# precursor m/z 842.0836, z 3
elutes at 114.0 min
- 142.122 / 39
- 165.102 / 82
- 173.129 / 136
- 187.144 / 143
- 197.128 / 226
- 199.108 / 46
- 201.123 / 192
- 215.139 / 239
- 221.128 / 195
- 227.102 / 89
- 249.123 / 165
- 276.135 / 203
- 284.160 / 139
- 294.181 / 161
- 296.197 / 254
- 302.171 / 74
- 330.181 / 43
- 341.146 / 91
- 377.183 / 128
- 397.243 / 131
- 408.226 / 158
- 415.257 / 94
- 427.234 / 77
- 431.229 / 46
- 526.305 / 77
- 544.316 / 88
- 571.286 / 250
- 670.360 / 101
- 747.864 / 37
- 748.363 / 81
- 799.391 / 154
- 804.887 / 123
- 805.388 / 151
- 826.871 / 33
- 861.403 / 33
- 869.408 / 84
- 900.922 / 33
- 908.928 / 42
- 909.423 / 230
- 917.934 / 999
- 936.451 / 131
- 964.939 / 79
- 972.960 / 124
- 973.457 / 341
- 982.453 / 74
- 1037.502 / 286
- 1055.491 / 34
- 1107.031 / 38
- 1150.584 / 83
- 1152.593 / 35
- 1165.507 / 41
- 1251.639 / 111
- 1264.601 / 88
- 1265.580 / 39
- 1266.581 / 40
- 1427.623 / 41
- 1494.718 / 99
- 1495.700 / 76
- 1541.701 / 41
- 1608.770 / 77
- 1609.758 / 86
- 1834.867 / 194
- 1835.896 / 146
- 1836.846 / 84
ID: LTVTFQPENGGETITHEVYNFK (99%)
PTMs: none; Molecular formula: C114H170N28O37; Calculated monoisotopic mass: 2523.2282 Da; Matched intensity: 84%
Annotated peaks:
mz,ion
294.181,y2
408.226,y3
571.286,y4
670.360,y5
799.391,y6
936.451,y7
1037.502,y8
1150.584,y9
1251.639,y10
1494.718,y13
747.864,y13++
1608.770,y14
804.887,y14++
869.408,y15++
1834.867,y16
917.934,y16++
1055.491,y18++
215.139,b2
415.257,b4
908.928,y16-H2O++
909.423,y16-NH3++
972.960,y17-H2O++
973.457,y17-NH3++
197.128,b2-H2O
296.197,b3-H2O
397.243,b4-H2O
544.316,b5-H2O
1836.846,b17-H2O
1107.031,b20-H2O++
187.144,a2
173.129,int TV-CO
199.108,int PE-CO
201.123,int TV
221.128,int TF-CO
227.102,int PE
249.123,int TF
276.135,int FQ
284.160,int TVT-H2O
302.171,int TVT
341.146,int PEN
377.183,int TFQ
805.388,y14++ iso1

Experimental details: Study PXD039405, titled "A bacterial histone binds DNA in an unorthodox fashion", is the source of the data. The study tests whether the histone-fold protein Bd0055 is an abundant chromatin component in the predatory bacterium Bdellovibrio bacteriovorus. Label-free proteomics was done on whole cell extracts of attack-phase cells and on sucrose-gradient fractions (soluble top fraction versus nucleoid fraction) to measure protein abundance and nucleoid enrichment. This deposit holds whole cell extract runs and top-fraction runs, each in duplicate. Experimental condition: organism: Bdellovibrio bacteriovorus; material: cells; extract: whole cell extract; method: Q Exactive, HCD, 120 min gradient. The protease here was trypsin. Ion dissociation was performed by HCD.